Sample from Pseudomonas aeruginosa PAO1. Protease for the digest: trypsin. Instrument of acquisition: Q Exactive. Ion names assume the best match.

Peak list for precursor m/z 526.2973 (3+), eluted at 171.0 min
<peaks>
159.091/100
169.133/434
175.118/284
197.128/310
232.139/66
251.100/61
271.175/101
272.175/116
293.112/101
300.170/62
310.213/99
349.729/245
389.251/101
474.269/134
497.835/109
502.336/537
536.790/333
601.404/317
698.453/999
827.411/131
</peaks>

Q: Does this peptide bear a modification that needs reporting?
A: No, none.

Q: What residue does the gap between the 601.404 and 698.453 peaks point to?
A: The spacing of 97.049 matches proline (P), whose residue mass is 97.053.

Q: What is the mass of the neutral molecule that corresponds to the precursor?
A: 1575.870 Da. Working: subtract the proton mass 1.00728 from the m/z, then multiply by 3.

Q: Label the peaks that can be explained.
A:
Imm-W	159.091
internal VP-CO	169.133
y1	175.118
internal VP	197.128
y2-NH3	271.175
a2	272.175
internal YE	293.112
b2	300.170
internal PVL	310.213
y6²⁺	349.729
y3	389.251
y4	502.336
y5	601.404
y6	698.453

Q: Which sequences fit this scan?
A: WIYESTVPVLTLR (prob. 0.99)

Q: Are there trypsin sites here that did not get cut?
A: Zero missed sites.